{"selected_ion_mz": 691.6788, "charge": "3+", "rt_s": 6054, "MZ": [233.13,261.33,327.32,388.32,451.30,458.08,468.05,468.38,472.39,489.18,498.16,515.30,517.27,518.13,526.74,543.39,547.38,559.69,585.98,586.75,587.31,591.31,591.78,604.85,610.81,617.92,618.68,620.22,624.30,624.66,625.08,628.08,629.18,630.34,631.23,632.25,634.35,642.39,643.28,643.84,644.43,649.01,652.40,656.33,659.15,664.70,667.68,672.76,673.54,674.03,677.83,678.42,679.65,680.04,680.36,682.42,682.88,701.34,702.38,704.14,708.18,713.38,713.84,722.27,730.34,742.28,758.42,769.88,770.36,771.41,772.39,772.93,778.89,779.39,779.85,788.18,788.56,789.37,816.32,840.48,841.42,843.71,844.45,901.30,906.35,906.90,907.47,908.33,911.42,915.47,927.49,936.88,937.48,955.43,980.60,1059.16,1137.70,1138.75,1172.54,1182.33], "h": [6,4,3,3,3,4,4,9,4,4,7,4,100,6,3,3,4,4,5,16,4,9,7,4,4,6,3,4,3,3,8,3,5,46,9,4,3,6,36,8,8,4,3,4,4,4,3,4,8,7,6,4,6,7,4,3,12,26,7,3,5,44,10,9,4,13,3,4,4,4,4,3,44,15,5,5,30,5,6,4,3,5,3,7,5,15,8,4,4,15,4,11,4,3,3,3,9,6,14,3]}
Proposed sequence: QEEGAGAVTTDLLSAIPEGSK - confident
Formula: C87H145N23O35 | Error: -6.2 ppm | Explained intensity: 49% | Cleavages seen: 7 of 20 | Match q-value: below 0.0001 | Species: Prymnesium parvum | Observed mass: 2072.015 Da
Fragment ions: b5-NH3+ 498.16; b5+ 515.30; y5+ 517.27; y5+ isotope 518.13; b12++ 586.75; y6+ 630.34; y6+ isotope 631.23; b7+ or b13++ 643.28; y7+ 701.34; y7+ isotope 702.38; b15-H2O++ 713.38; b15++ 722.27; b8+ 742.28; b16++ 778.89; y8+ 788.56; y8+ isotope 789.37; b12+ 1172.54

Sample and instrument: Origin (species): Prymnesium parvum. Sample conditions: strain: 12B1; material: lyophilized cell pellet; extract: tryptic peptides (urea/SDS lysate). Enzyme used for proteolysis: trypsin. Instrument: Orbitrap Fusion (fragmentation by CID). Fragment m/z values are accurate only to about 0.5.